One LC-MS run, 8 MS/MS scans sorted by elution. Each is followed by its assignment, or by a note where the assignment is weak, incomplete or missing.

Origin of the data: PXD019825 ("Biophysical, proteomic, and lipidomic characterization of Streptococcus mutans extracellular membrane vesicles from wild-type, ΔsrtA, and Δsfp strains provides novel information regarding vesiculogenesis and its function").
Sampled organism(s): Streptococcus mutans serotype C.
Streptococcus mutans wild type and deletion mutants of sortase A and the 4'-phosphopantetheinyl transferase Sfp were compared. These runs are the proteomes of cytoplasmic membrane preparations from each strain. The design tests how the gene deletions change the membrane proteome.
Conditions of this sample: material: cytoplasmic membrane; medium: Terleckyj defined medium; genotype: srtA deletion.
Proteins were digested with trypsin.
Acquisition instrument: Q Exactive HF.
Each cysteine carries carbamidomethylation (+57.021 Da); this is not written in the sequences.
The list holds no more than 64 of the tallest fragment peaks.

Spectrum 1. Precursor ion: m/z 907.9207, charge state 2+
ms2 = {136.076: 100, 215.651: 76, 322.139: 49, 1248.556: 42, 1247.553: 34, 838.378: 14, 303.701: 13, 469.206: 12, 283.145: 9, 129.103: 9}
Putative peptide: TGYFVGNAAGHSDKLDY
Reliability: toss-up, 60%
Next best: n/a
Precursor neutral mass: 1813.827 Da
Peak labels:
mz,ion
136.076,imm(Y)
322.139,b3
469.206,b4
1247.553,y12
1248.556,y12 iso1

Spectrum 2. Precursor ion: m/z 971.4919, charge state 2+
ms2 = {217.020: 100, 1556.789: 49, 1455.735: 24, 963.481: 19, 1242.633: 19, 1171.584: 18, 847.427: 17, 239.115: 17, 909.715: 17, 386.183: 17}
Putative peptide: TFHTGGVASNADITQGLPR
Reliability: very likely, 90%
Next best: n/a
Calculated monoisotopic mass: 1940.9704 Da | Bond coverage: 5 of 18 | Species: Streptococcus mutans | Precursor neutral mass: 1940.969 Da | Stretches of unproven order: T1-F2, G5-V7, S9-R19
Peak labels:
mz,ion
386.183,b3
847.427,y17²⁺
1171.584,y11
1242.633,y12
1455.735,y15
1556.789,y16

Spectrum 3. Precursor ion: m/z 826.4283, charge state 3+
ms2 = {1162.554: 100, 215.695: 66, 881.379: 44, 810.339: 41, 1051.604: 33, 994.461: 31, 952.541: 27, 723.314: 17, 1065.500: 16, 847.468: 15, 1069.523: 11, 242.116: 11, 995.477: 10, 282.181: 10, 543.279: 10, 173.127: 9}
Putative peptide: SPGSTIKPLAVYTPAIASGWSMDK
Reliability: very likely, 90%
Next best: n/a
Calculated monoisotopic mass: 2476.2672 Da | Bond coverage: 10 of 23 | Species: Streptococcus mutans | Precursor neutral mass: 2476.263 Da | Stretches of unproven order: S1-G3, S4-I6, K7-A10, Y12-T13, G19-K24
Peak labels:
mz,ion
242.116,b3
282.181,internal PLA
543.279,b6
723.314,y6
810.339,y7
881.379,y8
952.541,b10
994.461,y9
1051.604,b11
1065.500,y10
1162.554,y11

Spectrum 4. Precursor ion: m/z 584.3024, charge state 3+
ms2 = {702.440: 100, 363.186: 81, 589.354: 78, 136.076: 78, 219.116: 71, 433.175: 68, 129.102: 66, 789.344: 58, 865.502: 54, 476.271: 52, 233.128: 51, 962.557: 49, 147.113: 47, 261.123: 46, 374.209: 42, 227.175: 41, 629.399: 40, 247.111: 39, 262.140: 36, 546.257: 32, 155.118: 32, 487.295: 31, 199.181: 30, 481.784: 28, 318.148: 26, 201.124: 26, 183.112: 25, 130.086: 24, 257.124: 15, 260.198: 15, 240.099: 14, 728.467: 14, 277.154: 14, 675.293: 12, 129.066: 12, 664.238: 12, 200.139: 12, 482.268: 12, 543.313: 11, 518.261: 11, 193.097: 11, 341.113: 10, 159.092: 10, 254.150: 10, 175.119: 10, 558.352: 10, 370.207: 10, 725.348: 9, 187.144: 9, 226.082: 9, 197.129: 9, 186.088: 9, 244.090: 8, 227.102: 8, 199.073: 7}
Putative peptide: M(+15.99)VADLENPYLLITDK
Reliability: near certain, 99%
Next best: n/a
Calculated monoisotopic mass: 1749.8859 Da | Bond coverage: 13 of 14 | Species: Streptococcus mutans | Precursor neutral mass: 1749.885 Da | Stretches of unproven order: M1-V2
Peak labels:
mz,ion
129.102,y1-H2O
130.086,y1-NH3
136.076,imm(Y)
147.113,y1
183.112,b2-CH4SO
199.181,internal LL-CO
219.116,a2
227.175,internal LL
233.128,internal PY-CO
247.111,b2
254.150,b3-CH4SO
261.123,internal PY
262.140,y2
277.154,internal YL
318.148,b3
363.186,y3
374.209,internal PYL
433.175,b4
476.271,y4
481.784,y8²⁺
487.295,internal PYLL
518.261,a5
546.257,b5
589.354,y5
675.293,b6
702.440,y6
725.348,b7-CH4SO
789.344,b7
865.502,y7
962.557,y8

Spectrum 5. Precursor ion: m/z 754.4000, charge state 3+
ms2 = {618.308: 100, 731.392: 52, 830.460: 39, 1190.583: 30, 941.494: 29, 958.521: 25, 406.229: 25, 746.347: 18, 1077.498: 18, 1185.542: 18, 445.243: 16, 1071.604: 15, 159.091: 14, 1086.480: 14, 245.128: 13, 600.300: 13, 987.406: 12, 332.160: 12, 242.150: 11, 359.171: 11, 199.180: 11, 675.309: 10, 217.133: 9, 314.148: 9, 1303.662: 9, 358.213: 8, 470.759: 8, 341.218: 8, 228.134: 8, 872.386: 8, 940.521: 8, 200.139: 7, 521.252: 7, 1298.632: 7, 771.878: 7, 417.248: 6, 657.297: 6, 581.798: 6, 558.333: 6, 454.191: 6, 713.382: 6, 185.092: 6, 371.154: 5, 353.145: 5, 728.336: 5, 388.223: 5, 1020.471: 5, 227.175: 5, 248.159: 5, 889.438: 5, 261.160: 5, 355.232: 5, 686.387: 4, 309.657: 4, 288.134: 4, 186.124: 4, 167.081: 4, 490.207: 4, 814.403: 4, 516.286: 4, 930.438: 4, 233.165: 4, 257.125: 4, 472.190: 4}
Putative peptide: GKNSTWAPSFLIQVLPDGTTK via the M+1 peak
Reliability: very likely, 90%
Next best: n/a
Calculated monoisotopic mass: 2259.1899 Da | Bond coverage: 9 of 20 | Precursor neutral mass: 2260.178 Da (M+1 peak) | Stretches of unproven order: G1-K2, N3-L11, G18-T19, T20-K21
Peak labels:
mz,ion
159.091,imm(W)
167.081,internal PS-H2O
185.092,internal PS
186.124,b2
199.180,internal LI-CO
200.139,internal QV-CO
227.175,internal LI
228.134,internal QV
233.165,internal FL-CO
242.150,internal IQ
248.159,y2
261.160,internal FL
288.134,internal TW
309.657,y6²⁺
314.148,internal PSF-H2O
332.160,internal PSF
341.218,internal IQV
355.232,internal LIQ
359.171,internal TWA
371.154,internal PDGT
388.223,y4-H2O
406.229,y4
445.243,internal PSFL
470.759,y9-H2O²⁺
521.252,y5
600.300,y6-H2O
618.308,y6
657.297,b6-NH3
686.387,internal PSFLIQ
713.382,y7-H2O
728.336,b7-NH3
731.392,y7
830.460,y8
941.494,y9-NH3
958.521,y9
1071.604,y10

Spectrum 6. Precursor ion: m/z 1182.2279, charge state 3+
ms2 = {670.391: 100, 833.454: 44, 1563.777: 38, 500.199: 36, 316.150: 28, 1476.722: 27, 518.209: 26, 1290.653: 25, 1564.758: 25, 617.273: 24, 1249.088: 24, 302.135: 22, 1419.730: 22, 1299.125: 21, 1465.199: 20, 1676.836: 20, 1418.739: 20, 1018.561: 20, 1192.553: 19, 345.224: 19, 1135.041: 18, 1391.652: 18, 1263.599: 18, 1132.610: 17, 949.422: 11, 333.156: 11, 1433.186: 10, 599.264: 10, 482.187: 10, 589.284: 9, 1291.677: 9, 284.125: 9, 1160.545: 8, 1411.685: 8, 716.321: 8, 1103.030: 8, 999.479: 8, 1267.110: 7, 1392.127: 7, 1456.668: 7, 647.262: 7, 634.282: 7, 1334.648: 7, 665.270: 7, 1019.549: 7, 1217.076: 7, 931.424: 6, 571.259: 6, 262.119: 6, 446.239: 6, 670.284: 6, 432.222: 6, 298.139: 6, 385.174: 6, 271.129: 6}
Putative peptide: SEVSDVFNAVIDGTDATM(+15.99)LSGESANGKYPVEAVR
Reliability: very likely, 90%
Next best: n/a
Calculated monoisotopic mass: 3543.6675 Da | Bond coverage: 16 of 33 | Species: Streptococcus mutans | Precursor neutral mass: 3543.662 Da | Stretches of unproven order: S1-V3, S4-D5, F7-A9, G13-M18, E22-A24, G26-K27, P29-E31, A32-R34
Peak labels:
mz,ion
262.119,internal FN
284.125,internal VSD-H2O
298.139,b3-H2O
302.135,internal VSD
316.150,b3
333.156,internal FNA
345.224,y3
385.174,b4-H2O
432.222,internal VFNA
446.239,internal GKYP
500.199,b5-H2O
518.209,b5
589.284,a6
599.264,b6-H2O
617.273,b6
670.391,y6
833.454,y7
931.424,b9-H2O
949.422,b9
1018.561,y9
1132.610,y10
1135.041,y22²⁺
1192.553,y23²⁺
1249.088,y24²⁺
1419.730,y13
1476.722,y14
1563.777,y15
1676.836,y16

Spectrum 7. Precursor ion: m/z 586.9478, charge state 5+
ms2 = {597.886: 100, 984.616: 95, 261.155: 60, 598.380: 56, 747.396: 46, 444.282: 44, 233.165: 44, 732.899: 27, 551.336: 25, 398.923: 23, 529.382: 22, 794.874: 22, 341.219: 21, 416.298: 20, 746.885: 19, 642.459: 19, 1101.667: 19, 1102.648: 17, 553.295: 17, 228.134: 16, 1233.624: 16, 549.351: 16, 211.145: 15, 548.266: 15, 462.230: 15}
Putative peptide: LFDATLKHPDLTASLLPLGDGLLLIRK
Reliability: very likely, 90%
Next best: n/a
Calculated monoisotopic mass: 2929.7005 Da | Bond coverage: 9 of 26 | Species: Streptococcus mutans | Precursor neutral mass: 2929.703 Da | Stretches of unproven order: L1-F2, D3-T5, L6-D10, L11-L16, G19-L22, I25-K27
Peak labels:
mz,ion
211.145,internal LP
233.165,a2
261.155,b2
398.923,y11³⁺
416.298,y3
529.382,y4
548.266,b5
549.351,y10²⁺
553.295,internal PLGDGL
597.886,y11²⁺
598.380,y17³⁺
642.459,y5
746.885,b14-H2O²⁺
747.396,b14-NH3²⁺
984.616,y9

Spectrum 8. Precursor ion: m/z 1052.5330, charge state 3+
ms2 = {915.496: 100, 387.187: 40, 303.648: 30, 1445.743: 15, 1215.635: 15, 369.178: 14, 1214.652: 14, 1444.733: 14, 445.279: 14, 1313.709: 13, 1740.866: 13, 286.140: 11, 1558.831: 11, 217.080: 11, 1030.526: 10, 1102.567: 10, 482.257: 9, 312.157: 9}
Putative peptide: AVDTLGEEAAAVFDAHLMVLADPEMIGQIK via the M+1 peak
Reliability: very likely, 90%
Next best: n/a
Calculated monoisotopic mass: 3153.5726 Da | Bond coverage: 8 of 29 | Precursor neutral mass: 3154.577 Da (M+1 peak) | Stretches of unproven order: A1-D3, L5-L17, L20-A21, P23-I26, G27-K30
Peak labels:
mz,ion
217.080,internal DT
286.140,b3
369.178,b4-H2O
387.187,b4
445.279,y4
482.257,b5-H2O
915.496,y8
1030.526,y9
1214.652,y11
1313.709,y12
1444.733,y13
1445.743,y13 iso1